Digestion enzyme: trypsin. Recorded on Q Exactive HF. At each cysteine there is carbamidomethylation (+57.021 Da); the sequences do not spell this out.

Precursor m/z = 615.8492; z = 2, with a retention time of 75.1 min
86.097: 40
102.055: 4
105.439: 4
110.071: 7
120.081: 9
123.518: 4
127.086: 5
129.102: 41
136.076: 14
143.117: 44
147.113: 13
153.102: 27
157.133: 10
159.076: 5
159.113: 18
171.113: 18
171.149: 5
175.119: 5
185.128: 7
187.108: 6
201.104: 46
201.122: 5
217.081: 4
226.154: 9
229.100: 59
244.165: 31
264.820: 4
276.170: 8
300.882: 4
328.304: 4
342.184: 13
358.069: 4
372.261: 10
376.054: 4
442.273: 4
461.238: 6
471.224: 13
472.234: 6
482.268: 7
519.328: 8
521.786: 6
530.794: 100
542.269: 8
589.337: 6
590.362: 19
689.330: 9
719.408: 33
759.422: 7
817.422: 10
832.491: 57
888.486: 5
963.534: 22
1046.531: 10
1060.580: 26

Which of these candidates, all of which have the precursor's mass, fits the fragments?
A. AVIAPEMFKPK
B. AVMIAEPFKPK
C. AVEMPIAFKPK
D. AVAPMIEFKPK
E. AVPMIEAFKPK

E

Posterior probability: 0.99
Fragment matches:
| m/z | ion |
|---|---|
| 147.11 | y1 |
| 244.17 | y2 |
| 372.26 | y3 |
| 519.33 | y4 |
| 590.36 | y5 |
| 719.41 | y6 |
| 832.49 | y7 |
| 963.53 | y8 |
| 482.27 | y8^2 |
| 1060.58 | y9 |
| 530.79 | y9^2 |
| 171.11 | b2 |
| 129.10 | y1-18 |
| 226.15 | y2-18 |
| 521.79 | y9-18^2 |
| 153.10 | b2-18 |
| 143.12 | a2 |
| 201.10 | internal-PM-28 |
| 229.10 | internal-PM |
| 276.17 | internal-FK |
| 342.18 | internal-PMI |
| 461.24 | internal-IEAF |
| 471.22 | internal-PMIE |
| 689.33 | internal-PMIEAF |
| 86.10 | imm(L/I) |
| 102.06 | imm(E) |
| 120.08 | imm(F) |